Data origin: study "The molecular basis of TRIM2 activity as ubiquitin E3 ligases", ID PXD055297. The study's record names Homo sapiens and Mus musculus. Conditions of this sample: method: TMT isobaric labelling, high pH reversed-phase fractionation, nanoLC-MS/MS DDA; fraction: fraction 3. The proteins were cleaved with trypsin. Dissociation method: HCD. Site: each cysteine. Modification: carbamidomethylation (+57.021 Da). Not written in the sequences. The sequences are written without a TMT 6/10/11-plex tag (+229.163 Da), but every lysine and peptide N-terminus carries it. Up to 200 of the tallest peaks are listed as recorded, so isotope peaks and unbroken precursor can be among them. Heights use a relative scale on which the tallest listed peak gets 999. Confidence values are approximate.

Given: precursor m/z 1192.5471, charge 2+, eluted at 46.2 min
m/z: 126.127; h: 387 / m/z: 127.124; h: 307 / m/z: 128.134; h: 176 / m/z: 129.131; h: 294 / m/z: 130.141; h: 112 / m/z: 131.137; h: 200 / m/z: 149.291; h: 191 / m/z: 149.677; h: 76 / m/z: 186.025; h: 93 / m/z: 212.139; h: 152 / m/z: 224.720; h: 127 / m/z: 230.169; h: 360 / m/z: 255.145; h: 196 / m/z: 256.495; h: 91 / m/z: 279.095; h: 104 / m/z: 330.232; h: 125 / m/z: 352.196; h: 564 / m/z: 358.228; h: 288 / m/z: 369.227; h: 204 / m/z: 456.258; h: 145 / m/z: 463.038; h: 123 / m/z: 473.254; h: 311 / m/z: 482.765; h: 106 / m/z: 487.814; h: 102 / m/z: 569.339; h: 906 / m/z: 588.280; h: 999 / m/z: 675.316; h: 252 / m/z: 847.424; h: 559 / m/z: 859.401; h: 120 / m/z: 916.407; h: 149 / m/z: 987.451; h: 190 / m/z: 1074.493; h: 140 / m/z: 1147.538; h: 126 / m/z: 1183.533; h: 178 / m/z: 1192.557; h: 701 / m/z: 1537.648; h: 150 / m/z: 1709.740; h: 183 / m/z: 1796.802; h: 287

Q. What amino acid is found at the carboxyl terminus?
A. R = arginine.

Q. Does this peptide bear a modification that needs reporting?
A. No, none.

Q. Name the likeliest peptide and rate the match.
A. QDDSPSGASYGQDYDLSPPR (99%)

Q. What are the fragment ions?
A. 126.127 -> tag reporter, 127.124 -> tag reporter, 128.134 -> tag reporter, 129.131 -> tag reporter, 130.141 -> tag reporter, 131.137 -> tag reporter, 230.169 -> whole tag, 255.145 -> y2-NH3, 279.095 -> internal DY, 330.232 -> a1, 352.196 -> y3-NH3, 358.228 -> b1, 369.227 -> y3, 456.258 -> y4, 473.254 -> b2, 569.339 -> y5, 588.280 -> b3, 675.316 -> b4, 847.424 -> y7, 859.401 -> b6, 916.407 -> b7, 987.451 -> b8, 1074.493 -> b9, 1147.538 -> y10, 1183.533 -> prec-H2O++, 1537.648 -> b13, 1709.740 -> y16, 1796.802 -> y17

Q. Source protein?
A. Cyclin-dependent kinase 12 (Cdk12, Q14AX6, Mus musculus), residues 232 to 251.

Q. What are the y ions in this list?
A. y3, y4, y5, y7, y10, y16 and y17.

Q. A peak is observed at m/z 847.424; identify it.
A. Ion: y7. m/z: 847.424. Corresponds to the last 7 residues (YDLSPPR), charge 1+.

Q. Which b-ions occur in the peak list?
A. b1, b2, b3, b4, b6, b7, b8, b9 and b13.